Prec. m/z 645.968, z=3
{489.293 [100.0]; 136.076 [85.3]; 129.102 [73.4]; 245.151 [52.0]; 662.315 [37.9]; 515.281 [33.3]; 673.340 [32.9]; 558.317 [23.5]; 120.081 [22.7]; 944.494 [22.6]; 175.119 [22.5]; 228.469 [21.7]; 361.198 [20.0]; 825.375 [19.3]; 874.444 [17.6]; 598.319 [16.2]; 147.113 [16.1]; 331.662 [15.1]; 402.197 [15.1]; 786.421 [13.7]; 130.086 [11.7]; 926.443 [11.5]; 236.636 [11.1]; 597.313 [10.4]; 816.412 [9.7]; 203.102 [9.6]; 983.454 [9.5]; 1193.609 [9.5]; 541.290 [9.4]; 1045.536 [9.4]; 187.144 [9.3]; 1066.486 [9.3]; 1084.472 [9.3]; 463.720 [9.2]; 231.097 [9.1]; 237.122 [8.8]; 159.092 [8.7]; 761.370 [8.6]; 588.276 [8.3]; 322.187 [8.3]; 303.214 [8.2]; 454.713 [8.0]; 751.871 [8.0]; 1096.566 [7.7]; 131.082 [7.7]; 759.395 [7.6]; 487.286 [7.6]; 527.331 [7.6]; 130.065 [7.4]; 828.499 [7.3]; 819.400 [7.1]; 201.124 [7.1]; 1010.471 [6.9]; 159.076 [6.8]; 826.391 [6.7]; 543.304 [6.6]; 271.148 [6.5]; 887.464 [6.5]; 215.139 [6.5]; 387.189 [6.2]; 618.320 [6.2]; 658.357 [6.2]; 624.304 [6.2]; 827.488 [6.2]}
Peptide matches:
- KGTDIM(+15.99)YTGTLDC(+31.99)WRK, 0.60
- KGTDIM(+15.99)YTGTLDCW(+31.99)RK, 0.20
- other, 0.20
These differ only in where the modification sits.
Protein: ADP/ATP translocase 2 (SLC25A5, P05141)
Residues: 245-260
Protein's organism: Homo sapiens
Measured neutral mass: 1934.882 Da
Marked peaks for the first candidate:
y1-18: 129.10
y1-17: 130.09
GT-28 internal: 131.08
immonium Y: 136.08
y1: 147.11
GT internal: 159.08
immonium W: 159.09
TL-28 internal: 187.14
TL internal: 215.14
y3-17(2+): 236.64
y3(2+): 245.15
y2: 303.21
b6(2+): 331.66
GTDI internal: 387.19
b4: 402.20
b8-18(2+): 454.71
b8(2+): 463.72
a5: 487.29
y3: 489.29
b5: 515.28
b6-64: 598.32
b6: 662.32
b7: 825.38
b9: 983.45
y8: 1010.47
b10-18: 1066.49

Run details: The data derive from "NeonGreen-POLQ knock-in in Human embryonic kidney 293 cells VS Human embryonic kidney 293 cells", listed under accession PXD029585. This one is from Homo sapiens. The sample: strain: HEK-293T; material: nuclear extract; extract: mNeonGreen-Trap immunoprecipitation. The proteins were cleaved with trypsin. For these measurements the instrument was Orbitrap Exploris 480 and fragmentation was done by HCD.